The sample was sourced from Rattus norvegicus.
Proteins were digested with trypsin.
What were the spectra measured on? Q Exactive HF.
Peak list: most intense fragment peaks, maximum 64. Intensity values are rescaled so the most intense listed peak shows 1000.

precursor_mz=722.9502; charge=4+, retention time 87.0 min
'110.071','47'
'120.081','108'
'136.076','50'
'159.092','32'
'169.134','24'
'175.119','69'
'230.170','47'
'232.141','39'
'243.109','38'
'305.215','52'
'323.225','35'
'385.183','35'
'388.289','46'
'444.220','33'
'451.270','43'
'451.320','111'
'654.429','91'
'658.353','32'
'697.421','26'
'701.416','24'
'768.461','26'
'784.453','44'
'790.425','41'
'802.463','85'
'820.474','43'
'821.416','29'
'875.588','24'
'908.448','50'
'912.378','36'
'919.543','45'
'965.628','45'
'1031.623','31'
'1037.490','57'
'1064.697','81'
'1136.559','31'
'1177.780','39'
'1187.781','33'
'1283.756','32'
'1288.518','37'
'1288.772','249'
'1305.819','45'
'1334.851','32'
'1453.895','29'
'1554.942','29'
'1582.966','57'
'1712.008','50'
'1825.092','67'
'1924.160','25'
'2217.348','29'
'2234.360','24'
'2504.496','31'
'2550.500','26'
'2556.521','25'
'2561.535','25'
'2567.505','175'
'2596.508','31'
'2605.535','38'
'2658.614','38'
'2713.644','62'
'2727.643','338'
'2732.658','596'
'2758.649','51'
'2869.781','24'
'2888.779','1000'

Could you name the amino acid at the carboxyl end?
That is arginine (R).

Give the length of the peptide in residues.
Peptide length = 17 residues.

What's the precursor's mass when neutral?
The expression (m/z − 1.00728) × 4 evaluates to 2887.772 Da.

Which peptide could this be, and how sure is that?
(+304.21)-DK(+304.21)LVLEFTFTK(+304.21)PVLAVR
Estimated probability: 99%

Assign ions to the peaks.
120.081 imm F; 175.119 y(1); 305.215 cleaved tag; 654.429 y(6); 965.628 b(3); 1064.697 b(4); 1177.780 b(5); 1187.781 y(8); 1334.851 y(9); 1453.895 b(7); 1554.942 b(8); 1582.966 y(11); 1712.008 y(12); 1825.092 y(13); 1924.160 y(14); 2217.348 b(11)-18; 2888.779 parent

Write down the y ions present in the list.
y1, y6, y8, y9, y11, y12, y13 and y14.

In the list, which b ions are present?
b3, b4, b5, b7 and b8.

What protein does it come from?
WD repeat domain phosphoinositide-interacting protein 4 (Wdr45, Q5U2Y0), residues 93 to 109.

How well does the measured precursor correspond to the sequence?
The calculated m/z equals 722.9503; accordingly, the error equals -0.1 ppm.